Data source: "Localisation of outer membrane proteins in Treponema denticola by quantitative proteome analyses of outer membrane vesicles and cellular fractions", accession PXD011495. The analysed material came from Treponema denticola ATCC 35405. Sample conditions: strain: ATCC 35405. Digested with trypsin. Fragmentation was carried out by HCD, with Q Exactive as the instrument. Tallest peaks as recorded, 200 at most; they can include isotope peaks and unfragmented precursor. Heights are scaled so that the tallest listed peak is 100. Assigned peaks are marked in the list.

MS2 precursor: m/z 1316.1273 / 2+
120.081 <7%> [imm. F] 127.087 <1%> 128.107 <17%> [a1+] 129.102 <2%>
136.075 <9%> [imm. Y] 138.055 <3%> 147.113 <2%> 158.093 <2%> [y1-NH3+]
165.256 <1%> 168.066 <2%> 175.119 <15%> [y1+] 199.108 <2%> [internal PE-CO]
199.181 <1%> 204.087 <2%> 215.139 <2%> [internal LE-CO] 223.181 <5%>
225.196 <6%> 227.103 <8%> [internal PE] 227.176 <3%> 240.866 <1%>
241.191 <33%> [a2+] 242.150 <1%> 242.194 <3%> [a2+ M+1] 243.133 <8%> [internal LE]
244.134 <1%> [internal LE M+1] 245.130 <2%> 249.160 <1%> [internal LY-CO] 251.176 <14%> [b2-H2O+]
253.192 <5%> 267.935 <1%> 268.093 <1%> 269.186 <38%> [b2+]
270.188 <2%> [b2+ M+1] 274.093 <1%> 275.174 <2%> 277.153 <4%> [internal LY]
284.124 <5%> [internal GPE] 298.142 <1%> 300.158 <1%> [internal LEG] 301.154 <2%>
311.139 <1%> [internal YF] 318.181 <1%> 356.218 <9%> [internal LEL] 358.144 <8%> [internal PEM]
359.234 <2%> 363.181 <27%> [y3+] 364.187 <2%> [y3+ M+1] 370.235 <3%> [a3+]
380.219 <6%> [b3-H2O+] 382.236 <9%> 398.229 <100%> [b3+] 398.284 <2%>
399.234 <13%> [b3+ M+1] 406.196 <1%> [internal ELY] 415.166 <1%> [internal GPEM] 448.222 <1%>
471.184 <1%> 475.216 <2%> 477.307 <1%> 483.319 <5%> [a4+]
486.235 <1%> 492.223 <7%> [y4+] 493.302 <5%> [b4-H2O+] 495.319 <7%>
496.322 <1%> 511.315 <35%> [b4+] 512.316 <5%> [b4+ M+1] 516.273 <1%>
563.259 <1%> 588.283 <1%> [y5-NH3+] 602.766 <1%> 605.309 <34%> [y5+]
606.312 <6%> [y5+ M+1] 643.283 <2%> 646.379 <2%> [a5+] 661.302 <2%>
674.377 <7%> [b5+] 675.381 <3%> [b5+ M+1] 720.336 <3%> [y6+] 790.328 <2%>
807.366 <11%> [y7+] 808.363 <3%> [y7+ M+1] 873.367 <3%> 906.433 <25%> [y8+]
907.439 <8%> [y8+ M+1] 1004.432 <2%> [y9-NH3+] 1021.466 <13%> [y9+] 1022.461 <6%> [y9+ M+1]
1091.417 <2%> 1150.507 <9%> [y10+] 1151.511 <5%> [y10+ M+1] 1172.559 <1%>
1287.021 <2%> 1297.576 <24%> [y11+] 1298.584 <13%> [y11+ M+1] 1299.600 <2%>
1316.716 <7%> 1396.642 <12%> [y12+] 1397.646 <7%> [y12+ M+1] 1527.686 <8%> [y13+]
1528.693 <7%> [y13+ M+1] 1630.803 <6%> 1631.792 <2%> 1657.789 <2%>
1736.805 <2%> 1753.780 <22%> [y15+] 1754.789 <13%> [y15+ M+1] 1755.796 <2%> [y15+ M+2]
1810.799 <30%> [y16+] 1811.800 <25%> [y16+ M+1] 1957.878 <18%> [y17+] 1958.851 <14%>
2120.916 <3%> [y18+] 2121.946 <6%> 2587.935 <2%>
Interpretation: (ac)-LLELYFGPEMVFEDVSDLEGMR (confidence 85%) or something else (confidence 15%)
PTMs: acetylation on the N-terminus | Molecular formula: C119H179N25O38S2 | Mass error: +4.4 ppm | Explained intensity: 84% | Backbone bonds with an ion: 18 of 21 | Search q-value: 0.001 | Neutral mass: 2630.240 Da